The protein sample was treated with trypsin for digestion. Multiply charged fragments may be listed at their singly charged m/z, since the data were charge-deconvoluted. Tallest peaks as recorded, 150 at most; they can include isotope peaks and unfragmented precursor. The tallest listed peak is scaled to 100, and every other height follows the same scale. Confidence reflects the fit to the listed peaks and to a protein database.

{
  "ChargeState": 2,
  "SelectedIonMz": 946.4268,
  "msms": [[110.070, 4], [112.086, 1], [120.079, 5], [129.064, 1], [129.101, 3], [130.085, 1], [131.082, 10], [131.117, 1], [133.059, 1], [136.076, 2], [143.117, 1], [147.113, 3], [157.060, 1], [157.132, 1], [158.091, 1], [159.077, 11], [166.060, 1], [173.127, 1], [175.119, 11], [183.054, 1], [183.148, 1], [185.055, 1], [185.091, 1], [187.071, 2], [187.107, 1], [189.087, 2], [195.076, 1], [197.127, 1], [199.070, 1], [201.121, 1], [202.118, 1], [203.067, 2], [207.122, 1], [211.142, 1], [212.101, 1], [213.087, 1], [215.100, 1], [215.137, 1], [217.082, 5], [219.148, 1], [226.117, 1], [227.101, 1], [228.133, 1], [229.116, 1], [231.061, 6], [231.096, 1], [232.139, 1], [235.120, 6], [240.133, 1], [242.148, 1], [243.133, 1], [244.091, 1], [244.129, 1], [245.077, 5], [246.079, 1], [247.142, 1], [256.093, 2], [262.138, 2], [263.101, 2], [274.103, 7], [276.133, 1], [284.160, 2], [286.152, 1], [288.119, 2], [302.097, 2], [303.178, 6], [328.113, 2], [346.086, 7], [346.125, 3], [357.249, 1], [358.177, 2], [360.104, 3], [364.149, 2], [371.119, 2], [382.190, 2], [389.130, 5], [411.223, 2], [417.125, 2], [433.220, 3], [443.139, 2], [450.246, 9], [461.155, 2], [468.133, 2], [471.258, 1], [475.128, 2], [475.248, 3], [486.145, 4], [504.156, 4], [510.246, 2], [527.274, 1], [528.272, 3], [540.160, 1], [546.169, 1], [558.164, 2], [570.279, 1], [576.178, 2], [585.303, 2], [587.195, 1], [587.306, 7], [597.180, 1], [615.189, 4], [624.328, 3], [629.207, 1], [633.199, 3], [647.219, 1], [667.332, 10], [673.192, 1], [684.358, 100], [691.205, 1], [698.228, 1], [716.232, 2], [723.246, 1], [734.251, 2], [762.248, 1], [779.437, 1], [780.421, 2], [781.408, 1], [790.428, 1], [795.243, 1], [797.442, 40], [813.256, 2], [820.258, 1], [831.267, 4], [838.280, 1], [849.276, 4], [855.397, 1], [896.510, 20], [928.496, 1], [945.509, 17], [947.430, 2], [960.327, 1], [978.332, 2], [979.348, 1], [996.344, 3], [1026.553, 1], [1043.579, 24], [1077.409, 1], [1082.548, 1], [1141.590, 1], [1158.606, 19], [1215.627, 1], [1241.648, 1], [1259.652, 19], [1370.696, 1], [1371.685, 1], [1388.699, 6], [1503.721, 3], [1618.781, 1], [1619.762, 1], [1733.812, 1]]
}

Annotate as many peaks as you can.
{"175.119": "y1 +R", "303.178": "y2 +Q", "450.246": "y3 +F", "587.306": "y4 +H", "684.358": "y5 +P", "797.442": "y6 +L", "896.510": "y7 +V", "1043.579": "y8 +F", "1158.606": "y9 +D", "1259.652": "y10 +T", "1388.699": "y11 +E", "1503.721": "y12 +D", "159.077": "b2 +SA", "274.103": "b3 +D", "389.130": "b4 +D", "504.156": "b5 +D", "633.199": "b6 +E", "734.251": "b7 +T", "849.276": "b8 +D", "996.344": "b9 +F", "158.091": "y1-NH3", "286.152": "y2-NH3", "433.220": "y3-NH3", "570.279": "y4-NH3", "667.332": "y5-NH3", "780.421": "y6-NH3", "1026.553": "y8-NH3", "1241.648": "y10-H2O", "1370.696": "y11-H2O", "256.093": "b3-H2O", "371.119": "b4-H2O", "486.145": "b5-H2O", "615.189": "b6-H2O", "716.232": "b7-H2O", "831.267": "b8-H2O", "978.332": "b9-H2O", "1077.409": "b10-H2O", "131.082": "a2", "183.148": "internal LP-CO", "187.071": "internal AD", "189.087": "internal TD-CO", "199.070": "internal TD-H2O", "203.067": "internal DD-CO", "207.122": "internal PH-CO", "211.142": "internal LP", "213.087": "internal ET-H2O", "217.082": "internal TD", "219.148": "internal FV-CO", "231.061": "internal DD", "231.096": "internal ET", "235.120": "internal PH", "245.077": "internal DE", "247.142": "internal FV", "263.101": "internal DF", "276.133": "internal FQ", "302.097": "internal ADD", "328.113": "internal DET-H2O", "346.086": "internal DDD", "346.125": "internal DET", "360.104": "internal DDE", "364.149": "internal TDF", "382.190": "internal PHF", "417.125": "internal ADDD", "461.155": "internal DDET", "475.128": "internal DDDE", "510.246": "internal PHFQ", "110.070": "H immonium", "112.086": "R-NH3 immonium", "120.079": "F immonium", "246.079": "internal DE isotope"}

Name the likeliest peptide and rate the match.
SADDDETDFVLPHFQR, probability 0.99

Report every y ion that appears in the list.
y1, y2, y3, y4, y5, y6, y7, y8, y9, y10, y11 and y12.

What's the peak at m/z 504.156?
The annotation at m/z 504.156 is b5, which stands for the first 5 residues (SADDD), charge 1+.